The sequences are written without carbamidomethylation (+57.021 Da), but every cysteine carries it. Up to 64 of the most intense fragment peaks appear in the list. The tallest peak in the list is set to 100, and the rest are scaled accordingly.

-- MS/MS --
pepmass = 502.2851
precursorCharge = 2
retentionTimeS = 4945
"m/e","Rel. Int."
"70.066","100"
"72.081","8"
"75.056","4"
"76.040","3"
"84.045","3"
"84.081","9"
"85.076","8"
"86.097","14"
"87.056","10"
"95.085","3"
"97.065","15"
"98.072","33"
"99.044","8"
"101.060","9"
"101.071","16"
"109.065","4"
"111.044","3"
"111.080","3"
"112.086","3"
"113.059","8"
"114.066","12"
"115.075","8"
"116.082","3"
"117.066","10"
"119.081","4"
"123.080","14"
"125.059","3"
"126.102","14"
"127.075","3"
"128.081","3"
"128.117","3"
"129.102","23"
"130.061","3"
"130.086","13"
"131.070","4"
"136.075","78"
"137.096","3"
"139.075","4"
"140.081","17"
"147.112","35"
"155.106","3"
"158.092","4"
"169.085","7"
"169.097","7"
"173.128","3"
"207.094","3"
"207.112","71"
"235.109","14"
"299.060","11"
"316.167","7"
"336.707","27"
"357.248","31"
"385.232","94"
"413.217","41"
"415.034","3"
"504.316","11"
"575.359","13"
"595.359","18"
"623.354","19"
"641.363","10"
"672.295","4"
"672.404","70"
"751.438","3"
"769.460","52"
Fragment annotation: [(147.112, "y1"), (357.248, "y3"), (504.316, "y4"), (575.359, "y5"), (672.404, "y6"), (336.707, "y6^2+"), (769.460, "y7"), (385.232, "y7^2+"), (235.109, "b2"), (129.102, "y1-H2O"), (130.086, "y1-NH3"), (207.112, "a2"), (169.097, "PA internal"), (316.167, "PAF internal"), (413.217, "PPAF internal"), (623.354, "PPAFPL internal"), (70.066, "immonium P"), (84.081, "immonium K-NH3"), (86.097, "immonium L/I"), (136.075, "immonium Y")]
First choice: AYPPAFPLK
Chance of being right: 99%
Alternative assignments: -
Elemental formula: C51H74N10O11
Theoretical neutral mass: 1002.5539 Da
Intensity explained: 70%
Bonds covered: 6 of 8
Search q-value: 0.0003
Protein: Uncharacterized protein (CHLRE_11g467617v5, A0A2K3D7G8)
Protein positions: 233-241
Taxon: Chlamydomonas reinhardtii
Measured neutral mass: 1002.556 Da
Order taken from the database: A1-Y2, P7-L8

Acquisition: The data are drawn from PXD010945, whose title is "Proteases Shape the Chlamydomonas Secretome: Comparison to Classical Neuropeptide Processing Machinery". The sample was prepared from Chlamydomonas reinhardtii. The peptides come from proteins digested with trypsin. Source instrument: Orbitrap Fusion.